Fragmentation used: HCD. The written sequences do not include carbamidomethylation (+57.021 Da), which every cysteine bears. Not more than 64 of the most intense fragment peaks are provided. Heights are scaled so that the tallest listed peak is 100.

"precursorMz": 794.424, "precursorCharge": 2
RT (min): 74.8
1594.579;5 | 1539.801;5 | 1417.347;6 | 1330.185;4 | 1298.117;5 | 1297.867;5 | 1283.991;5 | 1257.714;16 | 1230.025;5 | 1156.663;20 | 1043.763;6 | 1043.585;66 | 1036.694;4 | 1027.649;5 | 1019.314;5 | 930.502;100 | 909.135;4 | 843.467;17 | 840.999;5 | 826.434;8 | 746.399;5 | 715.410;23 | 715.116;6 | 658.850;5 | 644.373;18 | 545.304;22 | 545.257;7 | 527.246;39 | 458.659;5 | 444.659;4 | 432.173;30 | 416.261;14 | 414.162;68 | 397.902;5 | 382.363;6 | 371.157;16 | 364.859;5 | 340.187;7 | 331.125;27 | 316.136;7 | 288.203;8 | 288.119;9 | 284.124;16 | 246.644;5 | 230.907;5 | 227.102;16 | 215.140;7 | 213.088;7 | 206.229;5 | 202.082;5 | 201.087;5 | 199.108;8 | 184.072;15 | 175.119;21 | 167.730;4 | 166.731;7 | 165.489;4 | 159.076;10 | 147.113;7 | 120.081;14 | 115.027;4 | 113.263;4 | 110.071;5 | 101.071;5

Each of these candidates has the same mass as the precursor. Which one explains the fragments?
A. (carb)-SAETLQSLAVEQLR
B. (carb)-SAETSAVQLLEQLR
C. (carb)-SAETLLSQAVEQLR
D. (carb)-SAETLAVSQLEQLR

C. Matched b and y ion counts: 13 for A, 9 for B, 15 for C and 11 for D.

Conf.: very high
Fragment ions:
175.119,y(1)
288.203,y(2)
416.261,y(3)
545.304,y(4)
644.373,y(5)
715.410,y(6)
843.467,y(7)
930.502,y(8)
1043.585,y(9)
1156.663,y(10)
1257.714,y(11)
202.082,b(2)
331.125,b(3)
432.173,b(4)
545.257,b(5)
826.434,y(7)-17
184.072,b(2)-18
414.162,b(4)-18
527.246,b(5)-18
201.087,internal AE
215.140,internal TL
101.071,Q immonium